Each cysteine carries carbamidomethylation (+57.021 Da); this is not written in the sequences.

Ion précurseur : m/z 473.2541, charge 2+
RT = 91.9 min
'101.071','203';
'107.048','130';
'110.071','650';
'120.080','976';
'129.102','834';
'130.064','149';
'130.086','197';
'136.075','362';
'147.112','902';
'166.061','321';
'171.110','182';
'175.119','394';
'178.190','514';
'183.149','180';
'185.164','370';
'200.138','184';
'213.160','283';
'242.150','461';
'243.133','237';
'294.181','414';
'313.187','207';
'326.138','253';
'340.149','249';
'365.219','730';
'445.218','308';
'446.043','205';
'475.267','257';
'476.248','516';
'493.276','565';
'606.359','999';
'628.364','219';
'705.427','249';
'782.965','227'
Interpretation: (pyro)-QEVLQAFK
Confidence: confident, 99%
Modified residues: cyclisation to pyroglutamate on the N-terminus
Elemental formula: C44H68N10O13
Theoretical neutral mass: 944.4967 Da
Mass error: -3.3 ppm
Explained intensity: 65%
Bond coverage: 6 of 7
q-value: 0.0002
Source protein: Inositol 1,4,5-trisphosphate-gated calcium channel ITPR1 (ITPR1, Q14643)
Position in protein: 1101-1108
Protein's organism: Homo sapiens
Observed mass: 944.494 Da
Fragment annotation:
101.071: imm Q
120.080: imm F
129.102: y1-H2O
130.086: y1-NH3
147.112: y1
185.164: internal VL-CO
213.160: internal VL
242.150: internal LQ
294.181: y2
313.187: internal LQA
340.149: b3
365.219: y3
475.267: y4-H2O
476.248: y4-NH3
493.276: y4
606.359: y5
705.427: y6

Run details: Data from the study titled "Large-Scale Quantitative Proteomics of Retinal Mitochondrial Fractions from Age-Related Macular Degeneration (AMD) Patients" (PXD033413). Sample: Homo sapiens. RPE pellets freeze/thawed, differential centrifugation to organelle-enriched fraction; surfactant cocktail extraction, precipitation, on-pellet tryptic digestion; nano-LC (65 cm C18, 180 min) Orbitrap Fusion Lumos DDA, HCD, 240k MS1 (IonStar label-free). Sample conditions: material: retinal pigment epithelium, organelle-enriched fraction; clinical group: no AMD (Minnesota Grading System stage 1). The proteins had been digested by trypsin. Spectrometer: Orbitrap Fusion Lumos.